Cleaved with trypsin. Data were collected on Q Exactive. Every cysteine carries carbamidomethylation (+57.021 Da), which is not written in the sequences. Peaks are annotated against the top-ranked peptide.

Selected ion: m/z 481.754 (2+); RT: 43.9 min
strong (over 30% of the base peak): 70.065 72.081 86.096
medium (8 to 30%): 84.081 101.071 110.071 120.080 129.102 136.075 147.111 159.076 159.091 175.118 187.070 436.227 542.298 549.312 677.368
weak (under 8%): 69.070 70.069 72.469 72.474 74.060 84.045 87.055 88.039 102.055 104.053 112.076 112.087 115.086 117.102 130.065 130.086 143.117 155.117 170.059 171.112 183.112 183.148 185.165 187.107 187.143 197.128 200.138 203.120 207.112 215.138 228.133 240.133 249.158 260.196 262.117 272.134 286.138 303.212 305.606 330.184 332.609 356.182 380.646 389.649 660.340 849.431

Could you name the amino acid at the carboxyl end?
R, that is, arginine.

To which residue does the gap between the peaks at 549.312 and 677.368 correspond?
Observed difference: 128.056. Matching residue: glutamine (Q). Residue mass: 128.059.

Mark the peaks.
175.118 = y1 | 436.227 = y3 | 549.312 = y4 | 677.368 = y5 | 187.070 = b2 | 286.138 = b3 | 272.134 = y2-17 | 660.340 = y5-17 | 88.039 = a1 | 159.076 = a2 | 143.117 = internal AV-28 | 171.112 = internal AV | 200.138 = internal VQ-28 | 228.133 = internal VQ | 262.117 = internal FN | 72.081 = imm. V | 84.045 = imm. Q-17 | 86.096 = imm. L/I | 87.055 = imm. N | 101.071 = imm. Q | 112.087 = imm. R-17 | 120.080 = imm. F

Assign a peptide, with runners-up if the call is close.
- DAVQIFNR (almost certain)

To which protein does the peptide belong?
Right handed beta helix domain-containing protein (NITMOv2_0314, A0A0K2G816), residues 70 to 77.

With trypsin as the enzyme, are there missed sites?
Zero.

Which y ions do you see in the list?
y1, y3, y4 and y5.

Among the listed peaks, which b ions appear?
b2 and b3.